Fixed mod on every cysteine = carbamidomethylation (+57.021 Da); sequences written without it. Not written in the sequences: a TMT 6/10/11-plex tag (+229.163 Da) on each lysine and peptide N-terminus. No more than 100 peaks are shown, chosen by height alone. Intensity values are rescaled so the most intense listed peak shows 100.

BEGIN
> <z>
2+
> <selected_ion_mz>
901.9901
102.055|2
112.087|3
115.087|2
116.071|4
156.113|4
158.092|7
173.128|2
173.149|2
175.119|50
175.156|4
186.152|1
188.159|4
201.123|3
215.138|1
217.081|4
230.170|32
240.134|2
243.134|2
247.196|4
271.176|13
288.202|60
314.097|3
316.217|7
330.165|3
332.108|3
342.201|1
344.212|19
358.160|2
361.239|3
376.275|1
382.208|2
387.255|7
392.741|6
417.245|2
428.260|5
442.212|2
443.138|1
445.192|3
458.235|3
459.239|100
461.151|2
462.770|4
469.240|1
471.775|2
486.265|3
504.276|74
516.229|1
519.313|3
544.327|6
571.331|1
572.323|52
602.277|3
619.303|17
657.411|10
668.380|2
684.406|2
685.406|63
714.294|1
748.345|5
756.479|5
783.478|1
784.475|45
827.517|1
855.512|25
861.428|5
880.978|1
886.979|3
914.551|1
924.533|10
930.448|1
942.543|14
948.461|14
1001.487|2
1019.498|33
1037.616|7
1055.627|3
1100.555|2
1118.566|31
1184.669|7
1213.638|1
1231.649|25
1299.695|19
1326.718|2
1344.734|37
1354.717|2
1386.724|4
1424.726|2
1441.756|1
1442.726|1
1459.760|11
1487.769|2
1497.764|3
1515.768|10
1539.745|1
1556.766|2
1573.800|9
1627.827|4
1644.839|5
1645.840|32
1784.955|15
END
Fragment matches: 175.119 = y1; 288.202 = y2; 417.245 = y3; 504.276 = y4; 619.303 = y5; 748.345 = y6; 861.428 = y7; 948.461 = y8; 1019.498 = y9; 1118.566 = y10; 1231.649 = y11; 1344.734 = y12; 1459.760 = y13; 344.212 = b1; 459.239 = b2; 572.323 = b3; 685.406 = b4; 784.475 = b5; 855.512 = b6; 942.543 = b7; 1055.627 = b8; 1184.669 = b9; 1299.695 = b10; 1386.724 = b11; 1515.768 = b12; 158.092 = y1-NH3; 271.176 = y2-NH3; 486.265 = y4-H2O; 602.277 = y5-NH3; 930.448 = y8-H2O; 1001.487 = y9-H2O; 1100.555 = y10-H2O; 1213.638 = y11-H2O; 1326.718 = y12-H2O; 1441.756 = y13-H2O; 1442.726 = y13-NH3; 442.212 = b2-NH3; 668.380 = b4-NH3; 924.533 = b7-H2O; 1037.616 = b8-H2O; 1497.764 = b12-H2O; 316.217 = a1; 544.327 = a3; 657.411 = a4; 756.479 = a5; 827.517 = a6; 914.551 = a7; 1487.769 = a12; 173.128 = internal SL-CO; 201.123 = internal SL; 215.138 = internal LE-CO; 217.081 = internal SE; 243.134 = internal LE; 314.097 = internal EDS-H2O; 330.165 = internal SLE; 332.108 = internal EDS; 342.201 = internal DLL; 358.160 = internal LED; 445.192 = internal SLED; 461.151 = internal EDSE; 102.055 = E immonium; 112.087 = R-NH3 immonium; 230.170 = cleaved tag
Sequence: NDLLVASLEDSEIR
Probability: 99%
PTMs: only the fixed ones
Chemical formula: C74[13C]4H132N19[15N]O28
Precursor mass error: +1.8 ppm
Share of listed intensity explained: 86%
Bonds covered: 13 of 13
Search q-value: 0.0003
Species: Nematostella vectensis
Neutral mass: 1801.966 Da
Order not shown by the fragments: none

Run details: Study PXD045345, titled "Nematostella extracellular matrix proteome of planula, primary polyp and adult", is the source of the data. Organism(s): Nematostella vectensis. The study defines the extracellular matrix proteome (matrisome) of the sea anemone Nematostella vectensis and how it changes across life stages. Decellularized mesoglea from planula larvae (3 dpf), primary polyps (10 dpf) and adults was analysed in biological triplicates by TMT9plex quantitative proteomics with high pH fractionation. The sample: material: decellularized mesoglea (extracellular matrix). The peptides result from digestion with trypsin. Acquisition was done on Q Exactive.